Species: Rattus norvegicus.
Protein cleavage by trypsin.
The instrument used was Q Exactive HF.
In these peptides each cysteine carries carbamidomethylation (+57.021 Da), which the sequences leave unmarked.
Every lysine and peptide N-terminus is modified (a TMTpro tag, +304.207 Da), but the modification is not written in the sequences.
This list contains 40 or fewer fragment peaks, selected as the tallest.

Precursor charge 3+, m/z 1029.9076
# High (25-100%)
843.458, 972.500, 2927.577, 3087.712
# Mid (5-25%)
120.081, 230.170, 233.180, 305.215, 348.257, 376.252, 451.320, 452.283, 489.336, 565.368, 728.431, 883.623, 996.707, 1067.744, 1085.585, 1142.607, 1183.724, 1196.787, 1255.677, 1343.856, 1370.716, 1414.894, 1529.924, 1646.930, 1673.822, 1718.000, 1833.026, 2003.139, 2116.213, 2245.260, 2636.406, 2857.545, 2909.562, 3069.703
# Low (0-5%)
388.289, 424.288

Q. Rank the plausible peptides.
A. FLYDELGLDSTDAFEALKK
Conf.: high

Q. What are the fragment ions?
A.
451.320,y(1)
883.623,y(2)
996.707,y(3)
1067.744,y(4)
1196.787,y(5)
1343.856,y(6)
1414.894,y(7)
1529.924,y(8)
1718.000,y(10)
1833.026,y(11)
2003.139,y(13)
2116.213,y(14)
2245.260,y(15)
452.283,b(1)
565.368,b(2)
728.431,b(3)
843.458,b(4)
972.500,b(5)
1085.585,b(6)
1142.607,b(7)
1370.716,b(9)
1673.822,b(12)
424.288,a(1)
3087.712,prec
120.081,imm(F)
305.215,tag ion